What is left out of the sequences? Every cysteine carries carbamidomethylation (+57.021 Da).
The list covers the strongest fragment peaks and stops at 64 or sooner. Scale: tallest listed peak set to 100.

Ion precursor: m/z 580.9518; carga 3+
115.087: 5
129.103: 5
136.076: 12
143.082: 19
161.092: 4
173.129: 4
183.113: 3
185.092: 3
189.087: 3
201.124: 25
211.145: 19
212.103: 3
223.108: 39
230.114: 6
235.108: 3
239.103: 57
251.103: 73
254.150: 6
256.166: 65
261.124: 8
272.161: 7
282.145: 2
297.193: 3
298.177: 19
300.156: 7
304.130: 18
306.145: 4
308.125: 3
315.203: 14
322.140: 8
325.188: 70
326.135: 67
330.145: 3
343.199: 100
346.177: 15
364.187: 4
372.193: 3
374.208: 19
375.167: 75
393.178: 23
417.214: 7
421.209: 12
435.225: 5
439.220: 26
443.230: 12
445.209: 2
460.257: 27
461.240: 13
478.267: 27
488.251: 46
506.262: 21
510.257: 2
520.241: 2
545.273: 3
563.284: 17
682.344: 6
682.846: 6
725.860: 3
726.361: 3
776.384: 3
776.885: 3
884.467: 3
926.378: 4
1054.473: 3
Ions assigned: no ion series assigned
Call: unidentified
Precursor neutral mass: 1739.834 Da

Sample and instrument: Species sampled: Homo sapiens. Digest: Glu-C. MS2 spectra: HCD, acquired on Orbitrap Fusion Lumos.